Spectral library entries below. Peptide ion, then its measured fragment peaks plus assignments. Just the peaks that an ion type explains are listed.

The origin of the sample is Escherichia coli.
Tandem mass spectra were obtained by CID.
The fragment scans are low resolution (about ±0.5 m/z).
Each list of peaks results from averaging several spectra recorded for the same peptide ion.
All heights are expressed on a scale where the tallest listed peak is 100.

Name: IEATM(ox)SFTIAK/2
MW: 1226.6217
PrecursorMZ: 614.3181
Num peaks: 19
200.20 5 y2-H2O
215.20 6 a2
243.30 21 b2
432.40 10 y4
557.80 5 y10^2+
562.20 17 b5
563.30 8 b5 isotope
579.40 60 y5
605.20 23 p-H2O^2+
631.30 2 b6-H2O
813.40 16 y7
814.30 6 y7 isotope
914.40 20 y8
915.50 10 y8 isotope
967.40 16 y9-H2O
985.40 100 y9
986.30 32 y9 isotope
1010.60 10 b9
1114.50 6 y10
Certainty: very strong

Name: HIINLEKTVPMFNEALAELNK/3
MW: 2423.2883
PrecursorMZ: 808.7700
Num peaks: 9
374.20 5 y3
503.30 9 y4
687.50 5 y6
689.00 100 y12^2+
738.20 20 y13^2+
887.30 3 y8
1001.50 3 y9
1376.40 13 y12
1377.60 5 y12 isotope
Certainty: very strong

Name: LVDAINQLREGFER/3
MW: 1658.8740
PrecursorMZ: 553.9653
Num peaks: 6
213.00 3 b2
575.00 7 y9^2+
631.40 6 y10^2+
667.00 6 y11^2+
724.60 100 y12^2+
774.10 3 y13^2+
Certainty: very strong

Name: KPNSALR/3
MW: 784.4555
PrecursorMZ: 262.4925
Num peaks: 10
175.30 4 y1
214.30 2 b4^2+
226.20 100 b2
240.60 29 b5-H2O^2+
249.50 61 b5^2+
280.60 66 y5^2+
288.20 80 y2
359.30 8 y3
427.30 5 b4
481.30 2 b5-NH3
Certainty: strong

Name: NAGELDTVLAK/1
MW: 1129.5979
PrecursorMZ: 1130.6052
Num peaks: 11
531.30 63 y5
759.50 35 y7
782.30 54 b8-H2O
800.30 29 b8
895.30 32 b9-H2O
913.40 25 b9
914.50 12 b9 isotope
945.50 46 y9
946.50 17 y9 isotope
966.50 32 b10-H2O
1112.60 100 p-H2O
Certainty: very strong